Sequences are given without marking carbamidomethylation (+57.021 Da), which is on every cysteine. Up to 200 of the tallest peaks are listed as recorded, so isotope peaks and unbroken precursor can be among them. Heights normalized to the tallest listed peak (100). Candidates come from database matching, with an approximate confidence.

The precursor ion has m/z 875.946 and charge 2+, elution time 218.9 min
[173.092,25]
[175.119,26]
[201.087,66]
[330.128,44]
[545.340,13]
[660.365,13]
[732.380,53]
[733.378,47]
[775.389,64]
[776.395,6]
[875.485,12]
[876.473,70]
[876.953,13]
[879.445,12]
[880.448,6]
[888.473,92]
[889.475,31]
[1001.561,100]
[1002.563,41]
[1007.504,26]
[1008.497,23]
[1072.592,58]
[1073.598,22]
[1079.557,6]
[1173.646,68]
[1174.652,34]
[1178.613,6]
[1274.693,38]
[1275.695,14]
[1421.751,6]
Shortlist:
* AEEFTTALIDDVTAVR	99%
Modified residues: none | Formula: C76H123N19O28 | Calculated monoisotopic mass: 1749.8785 Da | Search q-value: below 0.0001 | Protein match: DNA helicase-related protein (PP_3691, Q88GN0) | Protein positions: 274-289 | Precursor neutral mass: 1749.877 Da | Residues whose order the peaks leave open: A1-E2, V12-V15
Peak annotations:
| m/z | ion |
|---|---|
| 173.092 | a2 |
| 175.119 | y1 |
| 201.087 | b2 |
| 330.128 | b3 |
| 545.340 | y5 |
| 660.365 | y6 |
| 775.389 | y7 |
| 776.395 | y7 iso1 |
| 888.473 | y8 |
| 889.475 | y8 iso1 |
| 1001.561 | y9 |
| 1002.563 | y9 iso1 |
| 1072.592 | y10 |
| 1073.598 | y10 iso1 |
| 1173.646 | y11 |
| 1174.652 | y11 iso1 |
| 1274.693 | y12 |
| 1275.695 | y12 iso1 |
| 1421.751 | y13 |

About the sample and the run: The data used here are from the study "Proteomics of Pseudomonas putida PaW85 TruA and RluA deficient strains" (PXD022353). Source organism: Pseudomonas putida KT2440. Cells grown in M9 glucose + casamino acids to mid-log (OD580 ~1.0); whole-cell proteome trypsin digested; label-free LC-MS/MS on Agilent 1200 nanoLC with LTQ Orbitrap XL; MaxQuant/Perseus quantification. Recorded for this sample: strain: PaW85 (KT2440 isogenic); material: whole cells; genotype: truA deletion; medium: M9 glucose + casamino acids; time: mid-log phase. Digestion: trypsin. Instrument of acquisition: LTQ Orbitrap XL.